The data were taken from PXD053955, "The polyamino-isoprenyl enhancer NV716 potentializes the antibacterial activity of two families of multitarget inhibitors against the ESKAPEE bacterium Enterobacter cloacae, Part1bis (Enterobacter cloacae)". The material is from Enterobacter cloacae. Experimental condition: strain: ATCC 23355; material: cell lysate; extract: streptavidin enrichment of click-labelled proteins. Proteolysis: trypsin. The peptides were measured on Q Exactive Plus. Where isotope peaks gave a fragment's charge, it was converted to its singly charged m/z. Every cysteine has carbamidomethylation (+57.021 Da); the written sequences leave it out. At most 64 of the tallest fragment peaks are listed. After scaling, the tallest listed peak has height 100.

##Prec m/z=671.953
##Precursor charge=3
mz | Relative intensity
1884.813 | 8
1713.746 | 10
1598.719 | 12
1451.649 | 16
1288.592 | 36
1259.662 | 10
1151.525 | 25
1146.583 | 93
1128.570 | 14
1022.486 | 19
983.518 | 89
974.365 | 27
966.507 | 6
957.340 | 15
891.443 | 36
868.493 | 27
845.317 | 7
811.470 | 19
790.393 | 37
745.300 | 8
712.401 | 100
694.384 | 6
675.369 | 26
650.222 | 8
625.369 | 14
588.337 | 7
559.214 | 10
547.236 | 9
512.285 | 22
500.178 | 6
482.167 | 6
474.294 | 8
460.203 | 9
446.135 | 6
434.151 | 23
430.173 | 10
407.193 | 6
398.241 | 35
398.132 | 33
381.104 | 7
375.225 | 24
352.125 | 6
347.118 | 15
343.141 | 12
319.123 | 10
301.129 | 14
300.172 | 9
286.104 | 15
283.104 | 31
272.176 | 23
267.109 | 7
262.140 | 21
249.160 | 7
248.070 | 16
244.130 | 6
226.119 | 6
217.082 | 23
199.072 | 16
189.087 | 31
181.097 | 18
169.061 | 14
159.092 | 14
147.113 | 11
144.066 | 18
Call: EGNDFYHEMTDSNVLDK - confident
Formula: C85H124N22O33S
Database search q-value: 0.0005
Protein: ATP synthase subunit beta (atpD, A0ABD0BT61)
Species: Enterobacter cloacae
Precursor neutral mass: 2012.837 Da
Fragment matches: 790.39 [y7], 891.44 [y8], 1288.59 [y11], 398.13 [b4-18], 283.10 [b3-18], 974.37 [b8-18], 675.37 [y6], 1151.53 [y10], 375.23 [y3], 262.14 [y2], 1022.49 [y9], 1451.65 [y12], 169.06 [b2-18], 1598.72 [y13], 147.11 [y1], 1713.75 [y14], 430.17 [internal-YHE], 474.29 [y4], 1884.81 [y16], 845.32 [b7-18], 588.34 [y5], 244.13 [y2-18]